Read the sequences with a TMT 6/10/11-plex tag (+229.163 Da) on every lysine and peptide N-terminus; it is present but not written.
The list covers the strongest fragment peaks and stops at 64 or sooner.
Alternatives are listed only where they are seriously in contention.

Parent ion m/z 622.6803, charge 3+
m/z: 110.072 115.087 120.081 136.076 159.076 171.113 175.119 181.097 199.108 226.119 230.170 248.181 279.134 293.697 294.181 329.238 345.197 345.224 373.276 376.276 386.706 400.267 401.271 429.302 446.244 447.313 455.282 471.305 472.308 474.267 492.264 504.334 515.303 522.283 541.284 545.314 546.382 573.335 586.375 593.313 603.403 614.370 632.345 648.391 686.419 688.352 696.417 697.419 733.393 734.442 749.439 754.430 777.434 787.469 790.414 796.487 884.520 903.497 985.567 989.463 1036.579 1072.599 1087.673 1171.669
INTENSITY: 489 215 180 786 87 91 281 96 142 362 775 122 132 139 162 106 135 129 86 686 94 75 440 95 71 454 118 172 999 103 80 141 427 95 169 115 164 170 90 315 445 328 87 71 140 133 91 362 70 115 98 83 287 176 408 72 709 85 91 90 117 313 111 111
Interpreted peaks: 376.276 (y1 +K), 447.313 (y2 +A), 546.382 (y3 +V), 603.403 (y4 +G), 734.442 (y5 +M), 474.267 (y13+++), 345.197 (b1 +D), 446.244 (b2 +T), 545.314 (b3 +V), 632.345 (b4 +S), 733.393 (b5 +T), 790.414 (b6 +G), 903.497 (b7 +L), 429.302 (y2-H2O), 586.375 (y4-NH3), 230.170 (cleaved tag)
Ranking:
* DTVSTGLTGAMGVAK (secure)
Chemical formula: C74[13C]8H142N18[15N]2O26S
Calculated mass: 1865.0334 Da
Matched intensity: 27%
Bonds covered: 12 of 14
Source protein: Perilipin-4 (PLIN4, A0A3Q2LFC7)
Taxon: Equus caballus
Order not shown by the fragments: T8-A10
Likely also present: LGDVYVNDAFGTAHR, charge 3, m/z 621.98; its peaks: 175.119 (y1), 515.303 (b3), 541.284 (y5), 614.370 (b4), 688.352 (y6), 777.434 (b5)

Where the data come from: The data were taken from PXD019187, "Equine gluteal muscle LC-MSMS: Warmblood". Taxon: Equus caballus. The sample: strain: Warmblood; material: gluteus medius muscle; mixed groups: myofibrillar myopathy and control horses in one TMT10 set; extract: RIPA buffer protein extract, tryptic peptides. The digestion used trypsin. The instrument used was Q Exactive HF.